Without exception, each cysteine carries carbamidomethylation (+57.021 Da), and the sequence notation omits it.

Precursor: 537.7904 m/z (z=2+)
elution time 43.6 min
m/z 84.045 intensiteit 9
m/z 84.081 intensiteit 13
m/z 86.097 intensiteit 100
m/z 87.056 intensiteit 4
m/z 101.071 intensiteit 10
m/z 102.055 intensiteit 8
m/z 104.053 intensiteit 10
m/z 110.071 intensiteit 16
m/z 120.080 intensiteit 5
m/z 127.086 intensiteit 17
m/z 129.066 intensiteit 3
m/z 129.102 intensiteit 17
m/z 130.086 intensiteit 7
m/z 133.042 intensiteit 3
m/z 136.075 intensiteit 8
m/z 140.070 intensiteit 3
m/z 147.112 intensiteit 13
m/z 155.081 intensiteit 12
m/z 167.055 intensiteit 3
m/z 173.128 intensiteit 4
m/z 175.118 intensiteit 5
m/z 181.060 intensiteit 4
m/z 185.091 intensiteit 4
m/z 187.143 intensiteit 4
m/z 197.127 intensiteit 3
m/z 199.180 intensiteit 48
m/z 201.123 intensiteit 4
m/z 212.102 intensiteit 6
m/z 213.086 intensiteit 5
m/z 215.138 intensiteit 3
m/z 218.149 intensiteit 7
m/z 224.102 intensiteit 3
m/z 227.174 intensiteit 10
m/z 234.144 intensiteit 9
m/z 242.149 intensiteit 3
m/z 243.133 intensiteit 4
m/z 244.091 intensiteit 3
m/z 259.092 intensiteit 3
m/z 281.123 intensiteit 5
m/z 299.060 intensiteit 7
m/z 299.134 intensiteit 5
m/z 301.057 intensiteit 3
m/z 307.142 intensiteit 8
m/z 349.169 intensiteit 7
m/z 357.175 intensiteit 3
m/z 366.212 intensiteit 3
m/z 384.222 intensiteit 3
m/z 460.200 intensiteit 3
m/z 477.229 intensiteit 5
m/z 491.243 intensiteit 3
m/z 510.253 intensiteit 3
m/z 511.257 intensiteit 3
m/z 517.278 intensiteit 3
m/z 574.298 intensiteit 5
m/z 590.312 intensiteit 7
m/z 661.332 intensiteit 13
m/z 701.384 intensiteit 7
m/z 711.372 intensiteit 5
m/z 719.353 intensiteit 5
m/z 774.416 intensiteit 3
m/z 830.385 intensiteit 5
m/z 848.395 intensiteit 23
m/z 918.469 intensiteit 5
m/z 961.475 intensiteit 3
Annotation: imm E-H2O (84.045) | imm K-NH3 (84.081) | imm L/I (86.097) | imm Q (101.071) | imm E (102.055) | y1-H2O (129.102) | y1-NH3 (130.086) | y1 (147.112) | a2 (199.180) | internal IE-CO (215.138) | b2 (227.174) | y2 (234.144) | internal LQ (242.149) | internal IE (243.133) | internal QD (244.091) | internal EE (259.092) | y3 (349.169) | internal LQD (357.175) | y4-NH3 (460.200) | y4 (477.229) | y5 (590.312) | y6 (719.353) | y7-H2O (830.385) | y7 (848.395) | y8 (961.475)
Best hit: LIEELQDSK (90%)
Calculated monoisotopic mass: 1073.5605 Da; Bonds covered: 8 of 8; Protein match: Eukaryotic translation initiation factor 4 gamma 1 (EIF4G1, A0A671XZG8); Protein's organism: Sparus aurata; Observed mass: 1073.566 Da

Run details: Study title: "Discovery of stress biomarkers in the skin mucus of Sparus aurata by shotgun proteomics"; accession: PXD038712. Species sampled: Sparus aurata. Experimental condition: material: skin mucus; treatment: repeated net-handling. Enzyme used for proteolysis: trypsin. MS used: Q Exactive.